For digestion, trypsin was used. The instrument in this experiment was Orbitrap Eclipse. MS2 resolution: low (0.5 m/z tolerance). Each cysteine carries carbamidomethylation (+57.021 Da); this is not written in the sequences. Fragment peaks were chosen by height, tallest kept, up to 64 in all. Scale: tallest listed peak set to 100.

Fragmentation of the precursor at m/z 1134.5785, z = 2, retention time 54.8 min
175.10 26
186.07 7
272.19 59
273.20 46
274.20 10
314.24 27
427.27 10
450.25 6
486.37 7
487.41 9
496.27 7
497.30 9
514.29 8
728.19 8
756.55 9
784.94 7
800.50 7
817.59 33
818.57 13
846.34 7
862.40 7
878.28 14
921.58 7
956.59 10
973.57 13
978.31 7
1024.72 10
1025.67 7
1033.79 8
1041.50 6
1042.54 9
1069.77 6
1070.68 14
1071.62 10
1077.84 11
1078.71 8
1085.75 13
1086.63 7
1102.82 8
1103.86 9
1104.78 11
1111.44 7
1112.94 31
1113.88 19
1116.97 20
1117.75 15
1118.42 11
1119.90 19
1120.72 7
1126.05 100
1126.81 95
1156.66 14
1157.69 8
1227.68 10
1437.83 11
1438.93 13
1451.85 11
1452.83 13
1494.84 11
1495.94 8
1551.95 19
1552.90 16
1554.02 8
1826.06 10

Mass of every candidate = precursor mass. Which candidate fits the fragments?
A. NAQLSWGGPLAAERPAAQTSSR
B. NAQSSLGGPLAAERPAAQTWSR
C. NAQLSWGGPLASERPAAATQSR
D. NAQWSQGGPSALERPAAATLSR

Answer: A, NAQLSWGGPLAAERPAAQTSSR. b and y ions matched in the spectrum: 19 for A, 6 for B, 15 for C and 7 for D.

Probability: 99%
Fragment annotation:
- y1, 175.10
- y4, 450.25
- y8, 817.59
- y9, 973.57
- y10, 1102.82
- y14^2, 728.19
- y15^2, 756.55
- y16^2, 784.94
- y17^2, 878.28
- y18^2, 921.58
- y19^2, 978.31
- y21^2, 1077.84
- b2, 186.07
- b3, 314.24
- b4, 427.27
- b5, 514.29
- b10, 1024.72
- b14, 1451.85
- y8-17, 800.50
- y9-17, 956.59
- y11-17, 1156.66
- y12-17, 1227.68
- y14-17, 1437.83
- y15-17, 1494.84
- y16-17, 1551.95
- b5-18, 496.27
- b5-17, 497.30
- a5, 486.37
- precursor-18^2, 1126.05
- y8+i, 818.57
- b10+i, 1025.67
- y11-17+i, 1157.69
- y15-17+i, 1495.94
- y16-17+i, 1552.90